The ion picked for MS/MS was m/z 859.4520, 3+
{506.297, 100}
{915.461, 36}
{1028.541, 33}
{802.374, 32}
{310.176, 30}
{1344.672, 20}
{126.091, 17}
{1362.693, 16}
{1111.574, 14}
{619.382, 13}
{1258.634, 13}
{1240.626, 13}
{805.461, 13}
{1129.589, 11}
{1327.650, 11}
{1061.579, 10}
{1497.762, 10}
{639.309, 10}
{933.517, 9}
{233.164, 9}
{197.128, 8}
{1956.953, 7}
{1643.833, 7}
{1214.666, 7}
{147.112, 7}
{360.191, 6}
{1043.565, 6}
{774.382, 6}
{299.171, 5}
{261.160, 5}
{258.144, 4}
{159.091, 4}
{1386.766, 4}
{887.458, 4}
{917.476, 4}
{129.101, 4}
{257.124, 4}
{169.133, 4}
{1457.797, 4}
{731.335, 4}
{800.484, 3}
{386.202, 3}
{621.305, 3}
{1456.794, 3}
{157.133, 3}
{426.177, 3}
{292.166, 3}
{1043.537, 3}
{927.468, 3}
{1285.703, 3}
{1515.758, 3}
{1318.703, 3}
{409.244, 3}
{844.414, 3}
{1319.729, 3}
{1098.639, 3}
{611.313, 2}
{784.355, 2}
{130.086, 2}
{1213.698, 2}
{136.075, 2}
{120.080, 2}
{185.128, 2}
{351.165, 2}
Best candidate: ALDTTHYILTESK(+42.01)QQWIPVYK
Reliability: 90%
Also possible: none in contention
PTMs: acetylation on K13 | Molecular formula: C120H182N28O35 | Calculated monoisotopic mass: 2575.3322 Da | Share of listed intensity explained: 81% | Cleavages seen: 15 of 20 | Species: Staphylococcus aureus
Peak assignments: 506.297 = y4, 915.461 = b8, 1028.541 = b9, 802.374 = b7, 310.176 = y2, 126.091 = imm. K(ac)-NH3, 1111.574 = b10-H2O, 619.382 = y5, 1258.634 = b11, 1240.626 = b11-H2O, 805.461 = y6, 1129.589 = b10, 1327.650 = b12-H2O, 1061.579 = y8, 1497.762 = b13-H2O, 639.309 = b6, 933.517 = y7, 197.128 = int(PV), 1643.833 = b14, 1214.666 = y9-NH3, 147.112 = y1, 360.191 = int(PVY), 774.382 = a7, 299.171 = int(K(+42.01)Q), 258.144 = int(SK(+42.01)), 159.091 = imm. W, 887.458 = a8, 129.101 = y1-H2O, 257.124 = int(QQ), 169.133 = int(PV-CO), 386.202 = int(SK(+42.01)Q), 621.305 = b6-H2O, 157.133 = a2, 292.166 = y2-H2O, 1515.758 = b13, 1318.703 = y10, 409.244 = y3, 611.313 = a6, 784.355 = b7-H2O, 130.086 = y1-NH3, 136.075 = imm. Y, 185.128 = b2

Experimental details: Species of origin: Staphylococcus aureus. Peptides were generated by digestion with trypsin. Mass spectrometer used: Orbitrap Fusion Lumos.